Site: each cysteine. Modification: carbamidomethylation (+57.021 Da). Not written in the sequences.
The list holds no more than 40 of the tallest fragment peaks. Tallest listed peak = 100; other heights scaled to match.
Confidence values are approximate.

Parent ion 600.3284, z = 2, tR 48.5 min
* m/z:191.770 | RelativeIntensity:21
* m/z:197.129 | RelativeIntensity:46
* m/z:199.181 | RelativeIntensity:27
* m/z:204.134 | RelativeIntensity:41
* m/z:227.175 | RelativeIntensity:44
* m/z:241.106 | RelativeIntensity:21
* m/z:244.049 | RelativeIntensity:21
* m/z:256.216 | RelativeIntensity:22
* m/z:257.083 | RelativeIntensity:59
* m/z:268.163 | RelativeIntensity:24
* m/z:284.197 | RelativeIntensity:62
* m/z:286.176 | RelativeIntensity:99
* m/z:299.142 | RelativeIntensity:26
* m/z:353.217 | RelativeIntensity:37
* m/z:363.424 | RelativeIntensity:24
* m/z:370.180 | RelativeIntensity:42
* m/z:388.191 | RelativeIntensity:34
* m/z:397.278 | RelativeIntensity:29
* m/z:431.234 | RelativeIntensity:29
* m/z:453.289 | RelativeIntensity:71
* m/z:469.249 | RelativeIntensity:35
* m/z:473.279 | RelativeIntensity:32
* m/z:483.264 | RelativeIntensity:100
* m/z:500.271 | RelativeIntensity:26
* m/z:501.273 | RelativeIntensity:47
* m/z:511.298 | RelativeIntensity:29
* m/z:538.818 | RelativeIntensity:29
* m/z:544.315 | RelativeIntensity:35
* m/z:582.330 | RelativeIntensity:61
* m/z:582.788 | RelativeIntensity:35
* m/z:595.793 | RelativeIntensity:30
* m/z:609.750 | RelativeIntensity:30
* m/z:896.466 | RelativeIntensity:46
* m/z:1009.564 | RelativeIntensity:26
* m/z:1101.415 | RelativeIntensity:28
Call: ILVAM(ox)PWSPVA
Confidence: good
Formula: C57H90N12O14S | Mass error: +0.2 ppm | Matched intensity: 29% | Cleavages seen: 4 of 10 | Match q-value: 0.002 | Protein's organism: Chaetomium thermophilum | Order taken from the database: V3-A4, P6-S8, P9-A11
Peak identities:
* m/z:191.770 | RelativeIntensity:21 | annotation:n/a
* m/z:197.129 | RelativeIntensity:46 | annotation:n/a
* m/z:199.181 | RelativeIntensity:27 | annotation:a2
* m/z:204.134 | RelativeIntensity:41 | annotation:n/a
* m/z:227.175 | RelativeIntensity:44 | annotation:b2
* m/z:241.106 | RelativeIntensity:21 | annotation:n/a
* m/z:244.049 | RelativeIntensity:21 | annotation:n/a
* m/z:256.216 | RelativeIntensity:22 | annotation:n/a
* m/z:257.083 | RelativeIntensity:59 | annotation:n/a
* m/z:268.163 | RelativeIntensity:24 | annotation:y3-H2O
* m/z:284.197 | RelativeIntensity:62 | annotation:internal LVA
* m/z:286.176 | RelativeIntensity:99 | annotation:y3
* m/z:299.142 | RelativeIntensity:26 | annotation:n/a
* m/z:353.217 | RelativeIntensity:37 | annotation:n/a
* m/z:363.424 | RelativeIntensity:24 | annotation:n/a
* m/z:370.180 | RelativeIntensity:42 | annotation:n/a
* m/z:388.191 | RelativeIntensity:34 | annotation:n/a
* m/z:397.278 | RelativeIntensity:29 | annotation:b4
* m/z:431.234 | RelativeIntensity:29 | annotation:internal LVAM(ox)
* m/z:453.289 | RelativeIntensity:71 | annotation:n/a
* m/z:469.249 | RelativeIntensity:35 | annotation:n/a
* m/z:473.279 | RelativeIntensity:32 | annotation:n/a
* m/z:483.264 | RelativeIntensity:100 | annotation:n/a
* m/z:500.271 | RelativeIntensity:26 | annotation:n/a
* m/z:501.273 | RelativeIntensity:47 | annotation:n/a
* m/z:511.298 | RelativeIntensity:29 | annotation:n/a
* m/z:538.818 | RelativeIntensity:29 | annotation:n/a
* m/z:544.315 | RelativeIntensity:35 | annotation:b5
* m/z:582.330 | RelativeIntensity:61 | annotation:n/a
* m/z:582.788 | RelativeIntensity:35 | annotation:n/a
* m/z:595.793 | RelativeIntensity:30 | annotation:n/a
* m/z:609.750 | RelativeIntensity:30 | annotation:n/a
* m/z:896.466 | RelativeIntensity:46 | annotation:b8-H2O
* m/z:1009.564 | RelativeIntensity:26 | annotation:n/a
* m/z:1101.415 | RelativeIntensity:28 | annotation:n/a

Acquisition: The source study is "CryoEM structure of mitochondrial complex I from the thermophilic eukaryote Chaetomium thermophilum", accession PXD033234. The sample under study is from Thermochaetoides thermophila. The sample: material: purified mitochondrial complex I. Protein digestion was performed with trypsin. Spectra were recorded on Orbitrap Fusion Lumos using HCD fragmentation.